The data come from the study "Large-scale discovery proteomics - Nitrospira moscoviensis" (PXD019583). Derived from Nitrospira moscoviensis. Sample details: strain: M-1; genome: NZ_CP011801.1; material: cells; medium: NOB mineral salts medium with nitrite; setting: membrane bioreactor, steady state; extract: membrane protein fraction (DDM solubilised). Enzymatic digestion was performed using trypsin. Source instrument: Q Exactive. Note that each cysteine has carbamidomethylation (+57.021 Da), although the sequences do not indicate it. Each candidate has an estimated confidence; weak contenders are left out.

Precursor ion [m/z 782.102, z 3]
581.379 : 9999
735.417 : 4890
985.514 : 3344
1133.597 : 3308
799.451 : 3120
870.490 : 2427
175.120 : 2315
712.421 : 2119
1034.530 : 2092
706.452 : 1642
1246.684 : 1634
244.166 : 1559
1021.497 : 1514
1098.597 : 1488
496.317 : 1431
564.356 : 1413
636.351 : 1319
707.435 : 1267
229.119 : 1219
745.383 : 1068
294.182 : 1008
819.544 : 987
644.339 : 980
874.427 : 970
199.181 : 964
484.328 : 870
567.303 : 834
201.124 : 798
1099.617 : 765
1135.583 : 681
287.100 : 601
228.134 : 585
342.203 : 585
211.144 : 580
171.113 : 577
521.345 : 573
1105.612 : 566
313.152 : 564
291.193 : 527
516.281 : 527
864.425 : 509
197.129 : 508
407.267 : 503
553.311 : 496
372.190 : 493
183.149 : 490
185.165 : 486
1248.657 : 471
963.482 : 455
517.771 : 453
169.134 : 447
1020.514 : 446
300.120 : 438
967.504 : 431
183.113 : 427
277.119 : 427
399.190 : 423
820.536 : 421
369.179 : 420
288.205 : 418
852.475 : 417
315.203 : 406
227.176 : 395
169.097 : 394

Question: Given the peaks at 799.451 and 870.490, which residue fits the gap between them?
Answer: The spacing of 71.039 matches alanine (A), whose residue mass is 71.037.

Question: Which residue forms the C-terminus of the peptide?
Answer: Residue: arginine (R).

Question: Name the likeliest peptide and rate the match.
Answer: GITNLHVPSDVIIDASMPPVIR (confidence 90%)

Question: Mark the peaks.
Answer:
175.120,y1+
288.205,y2+
484.328,y4+
581.379,y5+
291.193,y5++
712.421,y6+
799.451,y7+
870.490,y8+
985.514,y9+
1098.597,y10+
171.113,b2+
636.351,b6+
735.417,b7+
1034.530,b10+
517.771,b10++
1133.597,b11+
567.303,b11++
1246.684,b12+
564.356,y5-NH3+
852.475,y8-H2O+
967.504,y9-H2O+
369.179,b4-NH3+
244.166,a3+
1105.612,a11+
169.134,internal VP-CO
197.129,internal VP
199.181,internal II-CO
201.124,internal ID-CO
227.176,internal II
228.134,internal NL
229.119,internal ID
294.182,internal PPV
300.120,internal PSD
342.203,internal IID
399.190,internal VPSD
407.267,internal PPVI

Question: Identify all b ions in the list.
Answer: b2, b6, b7, b10, b11 and b12.

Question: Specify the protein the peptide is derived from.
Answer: Isocitrate dehydrogenase [NADP] (idh, A0A0K2G8E9), residues 338 to 359.